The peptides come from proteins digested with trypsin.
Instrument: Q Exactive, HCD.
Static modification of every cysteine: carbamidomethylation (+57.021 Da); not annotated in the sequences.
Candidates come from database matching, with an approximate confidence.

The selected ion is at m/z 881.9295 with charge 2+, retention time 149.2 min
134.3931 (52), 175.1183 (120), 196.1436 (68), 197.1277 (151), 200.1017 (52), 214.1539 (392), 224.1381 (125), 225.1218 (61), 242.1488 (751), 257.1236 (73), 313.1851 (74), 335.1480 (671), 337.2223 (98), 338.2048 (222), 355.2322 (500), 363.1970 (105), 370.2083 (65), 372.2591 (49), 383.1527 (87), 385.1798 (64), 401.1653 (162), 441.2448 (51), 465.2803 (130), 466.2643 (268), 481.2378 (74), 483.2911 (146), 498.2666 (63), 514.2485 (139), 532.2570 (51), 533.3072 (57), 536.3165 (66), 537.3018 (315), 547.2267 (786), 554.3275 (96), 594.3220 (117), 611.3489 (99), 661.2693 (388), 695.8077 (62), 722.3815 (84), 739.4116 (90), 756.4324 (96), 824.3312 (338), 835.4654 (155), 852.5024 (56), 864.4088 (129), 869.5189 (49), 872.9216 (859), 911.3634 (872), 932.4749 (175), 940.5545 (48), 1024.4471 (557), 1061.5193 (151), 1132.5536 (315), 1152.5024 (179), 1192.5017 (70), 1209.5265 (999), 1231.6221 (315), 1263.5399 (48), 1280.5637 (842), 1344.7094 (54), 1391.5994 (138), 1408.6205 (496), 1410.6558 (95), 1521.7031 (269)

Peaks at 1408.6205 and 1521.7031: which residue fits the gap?
With a residue mass of 113.0841, leucine or isoleucine (L/I) matches the gap of 113.0826.

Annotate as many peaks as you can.
m/z 175.1183: y1 +R
m/z 335.1480: y2 +C
m/z 547.2267: y4 +PD
m/z 661.2693: y5 +N
m/z 824.3312: y6 +Y
m/z 911.3634: y7 +S
m/z 1024.4471: y8 +L
m/z 1152.5024: y9 +Q
m/z 1209.5265: y10 +G
m/z 1280.5637: y11 +A
m/z 1408.6205: y12 +Q
m/z 1521.7031: y13 +L
m/z 242.1488: b2 +QL
m/z 355.2322: b3 +L
m/z 483.2911: b4 +Q
m/z 554.3275: b5 +A
m/z 611.3489: b6 +G
m/z 739.4116: b7 +Q
m/z 1192.5017: y10-NH3
m/z 1263.5399: y11-NH3
m/z 1391.5994: y12-NH3
m/z 695.8077: y12-H2O++
m/z 224.1381: b2-H2O
m/z 225.1218: b2-NH3
m/z 337.2223: b3-H2O
m/z 338.2048: b3-NH3
m/z 465.2803: b4-H2O
m/z 466.2643: b4-NH3
m/z 536.3165: b5-H2O
m/z 537.3018: b5-NH3
m/z 594.3220: b6-NH3
m/z 722.3815: b7-NH3
m/z 835.4654: b8-NH3
m/z 214.1539: a2
m/z 872.9216: precursor-H2O++
m/z 200.1017: internal-QA
m/z 257.1236: internal-QAG
m/z 313.1851: internal-LQA
m/z 370.2083: internal-LQAG
m/z 385.1798: internal-QAGQ

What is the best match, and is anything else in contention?
1. QLLQAGQLSYNPDCR | confident
Further peaks fit a co-eluting peptide: DTTTIVAEGNEVAVSTR, 2+, precursor 881.94. Ions: y3 363.1970, b5 532.2570, y9 932.4749, y10 1061.5193, y11 1132.5536, y12 1231.6221, y13 1344.7094